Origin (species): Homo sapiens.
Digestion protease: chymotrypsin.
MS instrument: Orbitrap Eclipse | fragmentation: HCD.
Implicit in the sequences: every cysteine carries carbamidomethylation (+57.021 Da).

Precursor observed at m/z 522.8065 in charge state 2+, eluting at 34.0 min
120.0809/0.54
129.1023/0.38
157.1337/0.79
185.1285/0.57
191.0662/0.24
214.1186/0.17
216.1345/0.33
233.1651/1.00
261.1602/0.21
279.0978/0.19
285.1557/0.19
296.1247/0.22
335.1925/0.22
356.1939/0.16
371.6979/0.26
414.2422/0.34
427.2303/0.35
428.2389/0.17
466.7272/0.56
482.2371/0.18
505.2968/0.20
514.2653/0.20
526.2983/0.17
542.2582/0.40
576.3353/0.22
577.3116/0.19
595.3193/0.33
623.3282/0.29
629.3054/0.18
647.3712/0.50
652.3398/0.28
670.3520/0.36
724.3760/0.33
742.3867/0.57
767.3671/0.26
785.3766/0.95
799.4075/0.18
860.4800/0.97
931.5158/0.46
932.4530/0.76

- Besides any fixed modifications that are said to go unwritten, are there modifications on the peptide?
  Nope.

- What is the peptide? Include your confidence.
  LAGGVAAAVSKT (99%)

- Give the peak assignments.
  157.1337: a2; 185.1285: b2; 214.1186: internal-GGV; 285.1557: internal-AGGV; 335.1925: y3; 505.2968: y5; 576.3353: y6; 647.3712: y7; 860.4800: y10; 931.5158: y11

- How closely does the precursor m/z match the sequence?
  Error +0.9 ppm vs. calculated m/z 522.8060.

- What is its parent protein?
  ADP/ATP translocase 1 (SLC25A4, P12235), residues 13 to 24 (other genes whose proteins hold it: 1).